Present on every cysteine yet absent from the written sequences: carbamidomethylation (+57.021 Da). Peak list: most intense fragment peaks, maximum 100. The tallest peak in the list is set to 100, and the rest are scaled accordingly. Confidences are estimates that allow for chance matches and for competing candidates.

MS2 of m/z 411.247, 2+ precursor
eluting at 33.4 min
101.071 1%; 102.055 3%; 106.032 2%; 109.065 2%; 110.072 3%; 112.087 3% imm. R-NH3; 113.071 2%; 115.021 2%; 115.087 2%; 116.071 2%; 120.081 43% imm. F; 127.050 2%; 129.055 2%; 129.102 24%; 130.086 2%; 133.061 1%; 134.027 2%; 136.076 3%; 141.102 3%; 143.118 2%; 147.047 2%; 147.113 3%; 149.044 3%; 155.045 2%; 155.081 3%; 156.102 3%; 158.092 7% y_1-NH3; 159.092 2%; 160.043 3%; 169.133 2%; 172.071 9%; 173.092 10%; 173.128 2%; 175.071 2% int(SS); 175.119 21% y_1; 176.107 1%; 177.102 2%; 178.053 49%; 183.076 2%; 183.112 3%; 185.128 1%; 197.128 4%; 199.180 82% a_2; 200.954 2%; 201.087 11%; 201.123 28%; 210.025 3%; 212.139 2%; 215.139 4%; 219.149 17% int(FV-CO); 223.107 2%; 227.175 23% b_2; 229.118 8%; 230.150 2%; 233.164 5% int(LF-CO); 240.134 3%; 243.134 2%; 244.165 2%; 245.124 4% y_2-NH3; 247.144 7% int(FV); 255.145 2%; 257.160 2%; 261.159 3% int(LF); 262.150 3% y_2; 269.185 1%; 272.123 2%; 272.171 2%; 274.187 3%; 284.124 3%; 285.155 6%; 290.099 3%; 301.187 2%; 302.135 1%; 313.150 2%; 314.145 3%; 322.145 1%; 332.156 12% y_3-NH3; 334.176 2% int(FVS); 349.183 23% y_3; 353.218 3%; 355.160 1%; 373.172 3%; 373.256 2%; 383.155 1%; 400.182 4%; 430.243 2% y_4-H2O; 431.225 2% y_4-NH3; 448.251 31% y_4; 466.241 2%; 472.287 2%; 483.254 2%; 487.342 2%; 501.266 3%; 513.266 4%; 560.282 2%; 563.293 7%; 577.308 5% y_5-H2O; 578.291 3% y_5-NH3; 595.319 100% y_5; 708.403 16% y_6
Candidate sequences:
1) LLFVSSR (99%)
Mods: none | Calculated monoisotopic mass: 820.4807 Da | Cleavages seen: 6 of 6

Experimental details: The sample is from Macrostomum lignano. Recorded for this sample: strain: DV1; material: adhesive footprints. Enzymatic digestion was performed using trypsin. Fragmentation was carried out by HCD, with Q Exactive as the instrument.